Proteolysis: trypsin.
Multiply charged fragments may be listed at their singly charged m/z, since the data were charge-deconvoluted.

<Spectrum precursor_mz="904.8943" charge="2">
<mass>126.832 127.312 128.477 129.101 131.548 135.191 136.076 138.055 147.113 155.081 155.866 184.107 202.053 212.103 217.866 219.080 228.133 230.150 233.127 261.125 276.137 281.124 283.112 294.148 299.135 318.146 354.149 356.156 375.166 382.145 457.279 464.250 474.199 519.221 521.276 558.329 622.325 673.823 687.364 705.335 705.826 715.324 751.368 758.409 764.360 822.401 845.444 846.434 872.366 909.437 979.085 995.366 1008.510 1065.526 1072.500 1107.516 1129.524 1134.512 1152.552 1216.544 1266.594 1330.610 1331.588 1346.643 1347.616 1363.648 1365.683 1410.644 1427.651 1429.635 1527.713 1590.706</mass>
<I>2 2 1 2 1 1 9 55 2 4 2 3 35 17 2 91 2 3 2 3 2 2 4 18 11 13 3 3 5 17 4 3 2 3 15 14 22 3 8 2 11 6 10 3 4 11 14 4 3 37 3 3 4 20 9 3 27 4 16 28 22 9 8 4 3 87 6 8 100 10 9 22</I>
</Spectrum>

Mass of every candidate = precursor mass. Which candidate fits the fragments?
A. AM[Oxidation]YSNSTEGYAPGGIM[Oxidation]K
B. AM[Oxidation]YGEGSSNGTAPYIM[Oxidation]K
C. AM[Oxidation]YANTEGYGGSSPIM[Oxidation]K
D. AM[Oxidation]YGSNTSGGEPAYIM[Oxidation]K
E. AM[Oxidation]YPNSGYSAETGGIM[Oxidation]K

E, AM[Oxidation]YPNSGYSAETGGIM[Oxidation]K.

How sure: high, 99%
Fragment matches: 129.101 is y1-H2O | 136.076 is immonium Y | 147.113 is y1 | 155.081 is b2-CH4SO | 184.107 is internal PN-CO | 212.103 is internal PN | 219.080 is b2 | 228.133 is internal GGI | 230.150 is y2-CH4SO | 233.127 is internal YP-CO | 261.125 is internal YP | 276.137 is y2-H2O | 281.124 is internal PNS-H2O | 294.148 is y2 | 299.135 is internal PNS | 318.146 is b3-CH4SO | 354.149 is a3 | 356.156 is internal PNSG | 375.166 is internal YPN | 382.145 is b3 | 457.279 is y5-CH4SO | 464.250 is y4 | 519.221 is internal PNSGY | 521.276 is y5 | 558.329 is y6-CH4SO | 622.325 is y6 | 687.364 is y7-CH4SO | 751.368 is y7 | 758.409 is y8-CH4SO | 822.401 is y8 | 845.444 is y9-CH4SO | 909.437 is y9 | 1065.526 is y11-CH4SO | 1072.500 is y10 | 1129.524 is y11 | 1152.552 is y12-CH4SO | 1216.544 is y12 | 1266.594 is y13-CH4SO | 1330.610 is y13 | 1363.648 is y14-CH4SO | 1427.651 is y14 | 1590.706 is y15